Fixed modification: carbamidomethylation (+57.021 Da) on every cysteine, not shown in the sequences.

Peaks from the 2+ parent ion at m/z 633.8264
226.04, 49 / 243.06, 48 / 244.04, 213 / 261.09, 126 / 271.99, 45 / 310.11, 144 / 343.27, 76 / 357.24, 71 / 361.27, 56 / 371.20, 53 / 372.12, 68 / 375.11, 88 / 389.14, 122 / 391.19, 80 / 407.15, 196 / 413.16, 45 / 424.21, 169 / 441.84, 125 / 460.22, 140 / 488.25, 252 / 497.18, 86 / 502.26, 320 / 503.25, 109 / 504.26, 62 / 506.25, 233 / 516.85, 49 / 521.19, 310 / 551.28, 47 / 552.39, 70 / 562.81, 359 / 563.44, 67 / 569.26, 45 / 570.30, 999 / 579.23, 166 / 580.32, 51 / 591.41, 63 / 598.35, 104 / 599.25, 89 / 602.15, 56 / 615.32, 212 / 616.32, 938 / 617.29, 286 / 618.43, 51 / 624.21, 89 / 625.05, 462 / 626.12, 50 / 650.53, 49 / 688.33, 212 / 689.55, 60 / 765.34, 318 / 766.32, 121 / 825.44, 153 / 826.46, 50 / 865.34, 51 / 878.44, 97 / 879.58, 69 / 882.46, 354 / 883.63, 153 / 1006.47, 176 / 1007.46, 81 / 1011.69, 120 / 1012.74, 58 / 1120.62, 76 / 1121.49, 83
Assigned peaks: {"y2 +NK": 261.09, "y3 +Q": 389.14, "y4 +L": 502.26, "y5 +D": 617.29, "y6 +A": 688.33, "y7 +H": 825.44, "y7^2": 413.16, "y8 +G": 882.46, "y8^2": 441.84, "y9^2 +E": 506.25, "y10^2 +L": 562.81, "y11^2 +A": 598.35, "b6": 579.23, "b8 +AD": 765.34, "b9 +L": 878.44, "b10 +Q": 1006.47, "b11 +N": 1120.62, "y2-H2O": 243.06, "y2-NH3": 244.04, "y3-H2O": 371.20, "y3-NH3": 372.12, "y8-NH3": 865.34, "y9-H2O^2": 497.18, "b5-H2O": 424.21, "a4": 357.24, "a6": 551.28, "p-H2O^2": 625.05, "y4 iso1": 503.25, "b6 iso1": 580.32, "y5 iso1": 618.43, "b8 iso1": 766.32, "y7 iso1": 826.46, "b9 iso1": 879.58, "y8 iso1": 883.63, "b10 iso1": 1007.46}
Best hit: AALEGHADLQNK, confident
PTMs: none
Molecular formula: C53H87N17O19
Theoretical neutral mass: 1265.6364 Da
Precursor error: +1.4 ppm
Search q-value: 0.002
Protein: Superoxide dismutase (HNR31_000242, A0A7W0BXE2)
Taxon: Thermaerobacillus caldiproteolyticus
Neutral mass: 1265.638 Da
Peptide ends: one end was not made by the enzyme
Order not fixed by the main ion series: none

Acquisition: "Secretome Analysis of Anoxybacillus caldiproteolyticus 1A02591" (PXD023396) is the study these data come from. Species: Thermaerobacillus caldiproteolyticus. The sample: strain: 1A02591; material: culture supernatant (secretome); medium: casein medium (0.3% casein, 0.2% yeast extract, artificial seawater, pH 7.5); time: 12 h growth at 55°C; extract: TCA/acetone precipitated proteins, trypsin digest; genome: JAEILW000000000. Digestion was done with trypsin. Instrument = LTQ Orbitrap Elite; fragmentation = CID. Low-resolution MS/MS; allow 0.5 m/z on fragment masses.